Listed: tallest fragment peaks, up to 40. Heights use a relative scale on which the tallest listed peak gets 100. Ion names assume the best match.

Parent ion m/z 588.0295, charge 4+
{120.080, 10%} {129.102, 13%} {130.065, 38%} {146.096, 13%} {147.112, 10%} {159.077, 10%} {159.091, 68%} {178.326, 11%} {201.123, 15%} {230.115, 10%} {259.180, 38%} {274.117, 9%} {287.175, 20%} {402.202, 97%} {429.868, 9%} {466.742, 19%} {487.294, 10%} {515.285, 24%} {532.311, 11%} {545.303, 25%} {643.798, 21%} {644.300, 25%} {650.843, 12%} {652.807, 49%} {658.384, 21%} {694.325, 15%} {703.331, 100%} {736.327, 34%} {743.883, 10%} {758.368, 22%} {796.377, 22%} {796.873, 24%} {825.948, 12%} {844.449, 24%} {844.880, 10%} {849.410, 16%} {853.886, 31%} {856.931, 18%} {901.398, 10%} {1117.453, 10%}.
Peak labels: y1 at 147.112, y5 at 532.311, y8^2 at 466.742, y11^2 at 652.807, y12^2 at 703.331, y13^2 at 796.377, y14^2 at 853.886, b2 at 287.175, b3 at 402.202, b4 at 515.285, b6 at 758.368, y1-H2O at 129.102, y2-NH3 at 201.123, y11-H2O^2 at 643.798, y11-NH3^2 at 644.300, y12-H2O^2 at 694.325, y14-H2O^2 at 844.880, a2 at 259.180, a4 at 487.294, int(TQ) at 230.115, imm(F) at 120.080, imm(W) at 159.091, y13^2 iso1 at 796.873
Likeliest peptide: [+26.0157]-IFDLQDWTQEDERDKDAAK (fairly high)
Calculated monoisotopic mass: 2348.0921 Da
Precursor error: -1.3 ppm
Matched intensity: 70%
Cleavages seen: 10 of 18
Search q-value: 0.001
Protein: Succinate--CoA ligase [ADP-forming] subunit beta, mitochondrial (SUCLA2, Q9P2R7)
Protein positions: 288-306
Protein's organism: Homo sapiens
Order not shown by the fragments: I1-F2, Q9-D11, E12-D14, K15-A18

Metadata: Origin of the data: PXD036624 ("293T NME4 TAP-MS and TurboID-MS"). The sample under study is from Homo sapiens. Sample details: strain: HEK293T; material: cells; treatment: bait: NME4. The protease used was trypsin. Fragmentation was carried out by HCD, with Q Exactive HF as the instrument.